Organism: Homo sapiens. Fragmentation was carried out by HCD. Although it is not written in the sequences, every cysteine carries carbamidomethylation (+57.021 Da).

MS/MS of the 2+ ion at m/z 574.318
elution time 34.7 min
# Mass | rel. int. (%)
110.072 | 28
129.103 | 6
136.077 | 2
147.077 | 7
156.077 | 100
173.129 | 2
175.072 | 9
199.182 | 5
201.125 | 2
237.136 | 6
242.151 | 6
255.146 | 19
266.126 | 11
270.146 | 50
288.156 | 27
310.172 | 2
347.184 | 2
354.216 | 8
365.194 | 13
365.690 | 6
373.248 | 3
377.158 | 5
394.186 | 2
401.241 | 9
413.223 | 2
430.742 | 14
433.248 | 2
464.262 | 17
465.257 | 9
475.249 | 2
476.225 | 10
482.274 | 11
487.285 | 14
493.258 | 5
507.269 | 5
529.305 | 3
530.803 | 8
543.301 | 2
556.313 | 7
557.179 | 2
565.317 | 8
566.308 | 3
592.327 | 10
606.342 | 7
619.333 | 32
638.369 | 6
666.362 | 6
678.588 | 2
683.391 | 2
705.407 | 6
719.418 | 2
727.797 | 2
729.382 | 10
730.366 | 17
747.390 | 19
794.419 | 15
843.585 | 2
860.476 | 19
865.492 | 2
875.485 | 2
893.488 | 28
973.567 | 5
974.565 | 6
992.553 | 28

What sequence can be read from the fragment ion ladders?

From precursor m/z 574.318 and charge 2+, the neutral mass comes to 1146.621 Da.

y ladder from the C-terminus, baseline water + proton = 19.018:
y1 156.077: +137.059 = H
y2 255.146: +99.069 = V
y3 354.216: +99.070 = V
y4 482.274: +128.058 = Q
y5 619.333: +137.059 = H
y6 747.390: +128.057 = Q
y7 860.476: +113.086 = L/I
y8 973.567: +113.091 = L/I
Delta (MH+ - last y): 174.06 = a mass that would fit S + S

Reading from the N-terminal end, the b series starts at a proton (1.007):
b2 175.072: +174.065 = a mass that would fit S + S
b3 288.156: +113.084 = L/I
b4 401.241: +113.085 = L/I
b5 529.305: +128.064 = Q
b6 666.362: +137.057 = H
b7 794.419: +128.057 = Q
b8 893.488: +99.069 = V
b9 992.553: +99.065 = V
From the last b ion to the whole peptide (MH+, less water): 137.07 = H

Result: <174.065>LLQHQVVH, incomplete where a mass is shown. L is written for L/I.

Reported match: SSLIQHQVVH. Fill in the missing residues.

174.065 Da is SS, whose residues add up to 174.064.
Its calculated mass is 1146.615 Da, and the precursor gives 1146.621.

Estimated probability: 99%
Peak annotations: 156.08 is y(1) | 255.15 is y(2) | 354.22 is y(3) | 482.27 is y(4) | 619.33 is y(5) | 310.17 is y(5)^2 | 747.39 is y(6) | 860.48 is y(7) | 430.74 is y(7)^2 | 973.57 is y(8) | 487.29 is y(8)^2 | 530.80 is y(9)^2 | 175.07 is b(2) | 288.16 is b(3) | 401.24 is b(4) | 529.31 is b(5) | 666.36 is b(6) | 794.42 is b(7) | 893.49 is b(8) | 992.55 is b(9) | 237.14 is y(2)-H2O | 464.26 is y(4)-H2O | 730.37 is y(6)-NH3 | 365.69 is y(6)-NH3^2 | 270.15 is b(3)-H2O | 875.49 is b(8)-H2O | 147.08 is a(2) | 373.25 is a(4) | 638.37 is a(6) | 865.49 is a(8) | 565.32 is precursor-H2O^2 | 173.13 is SL-CO internal | 201.13 is SL internal | 242.15 is IQ internal | 266.13 is QH internal | 365.19 is HQV internal | 394.19 is QHQ internal | 493.26 is QHQV internal | 507.27 is IQHQ internal | 110.07 is H immonium